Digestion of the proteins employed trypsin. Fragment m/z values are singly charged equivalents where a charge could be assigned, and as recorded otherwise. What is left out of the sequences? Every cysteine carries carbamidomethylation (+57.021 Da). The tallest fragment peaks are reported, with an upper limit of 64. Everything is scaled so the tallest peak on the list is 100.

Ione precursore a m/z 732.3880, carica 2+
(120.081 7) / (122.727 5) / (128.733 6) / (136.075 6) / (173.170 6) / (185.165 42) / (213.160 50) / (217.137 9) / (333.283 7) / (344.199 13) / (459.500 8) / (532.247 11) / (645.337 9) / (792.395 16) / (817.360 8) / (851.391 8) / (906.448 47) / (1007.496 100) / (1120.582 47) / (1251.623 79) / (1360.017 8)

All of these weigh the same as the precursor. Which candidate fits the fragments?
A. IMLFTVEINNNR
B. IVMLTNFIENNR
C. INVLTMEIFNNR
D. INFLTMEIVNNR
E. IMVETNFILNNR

The answer is B. How many b and y ions does each candidate match? 0 for A, 9 for B, 1 for C, 0 for D and 2 for E.

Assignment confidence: near certain
Explained peaks:
- 120.081: immonium F
- 185.165: a2
- 213.160: b2
- 344.199: b3
- 532.247: y4
- 645.337: y5
- 792.395: y6
- 906.448: y7
- 1007.496: y8
- 1120.582: y9
- 1251.623: y10